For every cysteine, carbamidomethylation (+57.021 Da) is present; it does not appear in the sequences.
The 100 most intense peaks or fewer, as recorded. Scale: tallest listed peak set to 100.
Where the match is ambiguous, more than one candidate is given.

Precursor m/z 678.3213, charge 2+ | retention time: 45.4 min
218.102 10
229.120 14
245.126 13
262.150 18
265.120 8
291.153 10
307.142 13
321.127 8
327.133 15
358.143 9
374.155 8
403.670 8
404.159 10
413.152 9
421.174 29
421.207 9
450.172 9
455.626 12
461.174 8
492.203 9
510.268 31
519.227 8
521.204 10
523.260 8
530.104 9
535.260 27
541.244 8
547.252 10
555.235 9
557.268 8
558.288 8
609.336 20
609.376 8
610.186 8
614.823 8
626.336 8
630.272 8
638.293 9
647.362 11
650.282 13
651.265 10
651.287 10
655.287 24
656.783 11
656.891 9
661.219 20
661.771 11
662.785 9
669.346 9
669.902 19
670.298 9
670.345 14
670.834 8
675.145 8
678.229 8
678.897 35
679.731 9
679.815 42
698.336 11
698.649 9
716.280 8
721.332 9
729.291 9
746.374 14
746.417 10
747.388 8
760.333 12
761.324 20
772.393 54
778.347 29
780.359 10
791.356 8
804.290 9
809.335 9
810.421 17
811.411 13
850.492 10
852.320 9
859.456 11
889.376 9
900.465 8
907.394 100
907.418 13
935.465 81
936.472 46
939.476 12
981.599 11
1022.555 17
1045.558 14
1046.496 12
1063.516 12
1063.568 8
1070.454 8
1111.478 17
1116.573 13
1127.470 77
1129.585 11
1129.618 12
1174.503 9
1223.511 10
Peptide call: EYQYYVTAYR
Certainty: very high, 99%
Alternative assignments: none
Molecular formula: C64H86N14O19 | Theoretical neutral mass: 1354.6194 Da | Share of listed intensity explained: 20% | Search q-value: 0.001 | From protein: Discoidin, CUB and LCCL domain containing 2 (dcbld2, A0A8C9Y691) | Residues whose order the peaks leave open: E1-Y2, T7-R10
Interpreted peaks: 510.268 y4, 609.336 y5, 772.393 y6, 935.465 y7, 1063.516 y8, 421.174 b3, 1046.496 y8-17, 523.260 y8-18(2+), 729.291 b5-18, 265.120 a2, 936.472 y7 isotope

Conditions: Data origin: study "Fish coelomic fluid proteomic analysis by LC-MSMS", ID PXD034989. The proteins were cleaved with trypsin. Measured on timsTOF Pro.